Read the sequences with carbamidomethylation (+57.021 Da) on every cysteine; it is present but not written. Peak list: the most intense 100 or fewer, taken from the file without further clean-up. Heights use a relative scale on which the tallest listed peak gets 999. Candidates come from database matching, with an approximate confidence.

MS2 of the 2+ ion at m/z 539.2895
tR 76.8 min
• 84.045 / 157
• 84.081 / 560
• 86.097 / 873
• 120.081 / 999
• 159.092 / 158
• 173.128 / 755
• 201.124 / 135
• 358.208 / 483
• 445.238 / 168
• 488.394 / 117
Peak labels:
* 358.208 = y4
* 445.238 = y5 +S
* 201.124 = b2 +SL
* 173.128 = a2
* 84.081 = imm K-NH3
* 86.097 = imm L/I
* 120.081 = imm F
* 159.092 = imm W
Suggested sequence: SLFWVSPGGK (high, 90%)
Elemental formula: C52H76N12O13 | Monoisotopic mass: 1076.5655 Da | Mass error: -1.0 ppm | Residues the ladder does not order: S1-L2, F3-V5, P7-K10

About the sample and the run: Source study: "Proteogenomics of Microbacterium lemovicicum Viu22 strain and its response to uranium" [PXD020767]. The specimen is from Microbacterium sp. LEw-1055. Conditions of this sample: strain: Viu22. Proteins were cut into peptides with trypsin. MS instrument: Q Exactive HF.